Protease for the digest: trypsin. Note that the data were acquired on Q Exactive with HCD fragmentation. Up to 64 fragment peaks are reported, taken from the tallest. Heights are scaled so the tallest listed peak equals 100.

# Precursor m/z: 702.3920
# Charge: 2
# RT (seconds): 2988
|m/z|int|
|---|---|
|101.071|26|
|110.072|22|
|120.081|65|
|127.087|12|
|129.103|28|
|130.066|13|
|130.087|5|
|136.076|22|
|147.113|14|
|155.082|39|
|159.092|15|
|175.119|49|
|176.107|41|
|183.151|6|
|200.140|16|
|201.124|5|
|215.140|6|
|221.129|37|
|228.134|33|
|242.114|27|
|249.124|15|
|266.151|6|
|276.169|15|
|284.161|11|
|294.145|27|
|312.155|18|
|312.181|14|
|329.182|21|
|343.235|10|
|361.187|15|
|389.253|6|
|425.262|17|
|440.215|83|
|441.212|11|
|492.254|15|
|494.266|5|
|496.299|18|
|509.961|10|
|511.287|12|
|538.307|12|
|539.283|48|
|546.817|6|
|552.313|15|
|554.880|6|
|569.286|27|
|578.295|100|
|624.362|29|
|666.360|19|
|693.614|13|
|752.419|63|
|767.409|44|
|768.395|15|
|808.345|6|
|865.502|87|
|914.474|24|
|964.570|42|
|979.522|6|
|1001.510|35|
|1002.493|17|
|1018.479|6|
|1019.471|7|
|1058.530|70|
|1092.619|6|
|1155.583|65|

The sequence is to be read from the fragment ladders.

Taking the precursor at m/z 702.3920 with its charge of 2+, we get a neutral mass of 1402.769 Da.

With water plus a proton (19.018) as the starting point, the y ladder from the C-terminus reads:
y1 175.119: +156.101 = R
y2 312.181: +137.062 = H
y3 425.262: +113.081 = L/I
y4 496.299: +71.037 = A
y5 624.362: +128.063 = Q
y6 752.419: +128.057 = Q
y7 865.502: +113.083 = L/I
y8 964.570: +99.068 = V
Delta (MH+ - last y): 439.21 = residues not identified by this step

For the b series, read from the N-terminus and start from a proton (1.007):
b 312.155: +311.148 = residues not identified by this step
b 440.215: +128.060 = Q
b 539.283: +99.068 = V
b 979.522: +440.239 = residues not identified by this step
Interval from the last b ion to the full peptide (MH+ less H2O): 406.24 = residues not identified by this step

So far the sequence reads {311.148}QVLQQALHR, with masses in place of the unread parts. Any L could be I.

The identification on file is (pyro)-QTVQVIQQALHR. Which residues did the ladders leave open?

311.148 = (pyro)-QTV (calculated 311.148)
The peptide's calculated mass is 1402.768 Da.

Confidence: almost certain, 99%
What each peak is:
immonium Q: 101.071
immonium H: 110.072
y1: 175.119
a3: 284.161
b3-H2O: 294.145
b3: 312.155
y2: 312.181
int. TVQ: 329.182
y3: 425.262
b4: 440.215
y4: 496.299
a5: 511.287
y9-NH3++: 538.307
b5: 539.283
y9++: 546.817
y5: 624.362
y6: 752.419
y7: 865.502
y8: 964.570
b9: 979.522